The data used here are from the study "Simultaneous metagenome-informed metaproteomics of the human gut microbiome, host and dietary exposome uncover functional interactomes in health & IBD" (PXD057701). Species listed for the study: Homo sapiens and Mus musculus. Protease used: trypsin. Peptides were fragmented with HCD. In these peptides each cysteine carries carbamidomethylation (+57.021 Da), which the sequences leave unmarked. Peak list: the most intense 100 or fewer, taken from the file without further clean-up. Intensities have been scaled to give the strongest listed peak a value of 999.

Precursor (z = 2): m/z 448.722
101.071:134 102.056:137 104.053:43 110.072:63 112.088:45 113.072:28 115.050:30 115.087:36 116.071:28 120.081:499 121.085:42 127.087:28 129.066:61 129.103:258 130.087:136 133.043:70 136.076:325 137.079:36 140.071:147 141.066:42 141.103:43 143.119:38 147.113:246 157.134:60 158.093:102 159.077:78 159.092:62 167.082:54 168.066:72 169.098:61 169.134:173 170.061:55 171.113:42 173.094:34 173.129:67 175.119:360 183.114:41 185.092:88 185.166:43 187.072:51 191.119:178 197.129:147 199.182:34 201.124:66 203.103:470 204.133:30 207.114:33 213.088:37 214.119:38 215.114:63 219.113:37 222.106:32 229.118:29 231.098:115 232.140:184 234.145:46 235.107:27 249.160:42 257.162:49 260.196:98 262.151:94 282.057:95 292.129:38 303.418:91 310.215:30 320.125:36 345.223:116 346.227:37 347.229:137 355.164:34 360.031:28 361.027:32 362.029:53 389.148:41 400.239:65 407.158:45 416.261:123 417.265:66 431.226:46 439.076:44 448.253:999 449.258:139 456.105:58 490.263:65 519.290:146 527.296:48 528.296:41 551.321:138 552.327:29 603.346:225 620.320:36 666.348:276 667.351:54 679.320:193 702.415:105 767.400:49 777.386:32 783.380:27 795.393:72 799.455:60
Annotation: y1 +K (147.113), y2 +L (260.196), y3 +S (347.229), y5 +GF (551.321), y6 +D (666.348), y7 +E (795.393), b2 +TE (231.098), y1-H2O (129.103), y1-NH3 (130.087), y7-H2O (777.386), b2-H2O (213.088), a2 (203.103), GFS internal (292.129), DGF internal (320.125), DGFS internal (407.158), Imm-E (102.056), Imm-F (120.081), Imm-F isotope (121.085), y5 isotope (552.327), y6 isotope (667.351)
Leading candidate: TEDGFSLK (prob. 0.99)
PTMs: none
Elemental formula: C39H61N9O15
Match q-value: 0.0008
Residues the ladder does not order: G4-F5